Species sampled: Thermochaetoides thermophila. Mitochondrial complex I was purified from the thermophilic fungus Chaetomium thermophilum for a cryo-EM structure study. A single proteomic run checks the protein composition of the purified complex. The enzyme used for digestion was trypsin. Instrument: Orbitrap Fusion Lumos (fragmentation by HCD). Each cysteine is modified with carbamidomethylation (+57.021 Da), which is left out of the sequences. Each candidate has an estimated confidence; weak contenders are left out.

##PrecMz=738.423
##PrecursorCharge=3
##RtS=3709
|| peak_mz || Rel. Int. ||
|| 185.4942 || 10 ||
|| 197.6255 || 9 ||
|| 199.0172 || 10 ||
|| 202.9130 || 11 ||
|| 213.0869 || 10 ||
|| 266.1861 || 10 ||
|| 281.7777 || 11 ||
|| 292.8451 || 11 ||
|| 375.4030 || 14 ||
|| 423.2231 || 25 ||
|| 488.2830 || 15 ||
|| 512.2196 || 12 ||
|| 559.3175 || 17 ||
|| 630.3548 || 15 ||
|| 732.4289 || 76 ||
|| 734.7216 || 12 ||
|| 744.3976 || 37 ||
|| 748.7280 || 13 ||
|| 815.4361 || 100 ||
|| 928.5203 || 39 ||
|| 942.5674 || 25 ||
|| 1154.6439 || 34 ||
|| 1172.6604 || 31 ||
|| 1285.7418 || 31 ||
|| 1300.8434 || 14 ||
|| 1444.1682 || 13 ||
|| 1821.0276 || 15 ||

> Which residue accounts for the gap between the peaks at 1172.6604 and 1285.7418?
Observed difference: 113.0814. Matching residue: leucine or isoleucine (L/I). Residue mass: 113.0841.

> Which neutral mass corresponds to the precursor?
2212.247 Da, found by subtracting 1.00728 from the m/z and multiplying the difference by 3.

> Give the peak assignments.
815.4361 y8, 732.4289 b7, 928.5203 y9, 744.3976 y7, 1154.6439 b11-H2O, 1285.7418 b12, 1172.6604 b11, 423.2231 b4, 942.5674 b9, 559.3175 y5, 488.2830 y4, 630.3548 y6, 213.0869 PD internal

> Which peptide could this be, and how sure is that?
1) LPDPLPVPIETLIANAAALER: 99%

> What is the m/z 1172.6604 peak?
You are looking at b11 at m/z 1172.6604, which corresponds to the first 11 residues (LPDPLPVPIET), charge 1+.

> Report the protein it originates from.
Rab GTPase activator-like protein (CTHT_0029820, G0S8G7, Chaetomium thermophilum), residues 322 to 342.

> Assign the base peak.
Peak m/z 815.4361 -> y8: the last 8 residues (ANAAALER), charge 1+.

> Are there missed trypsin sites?
Zero.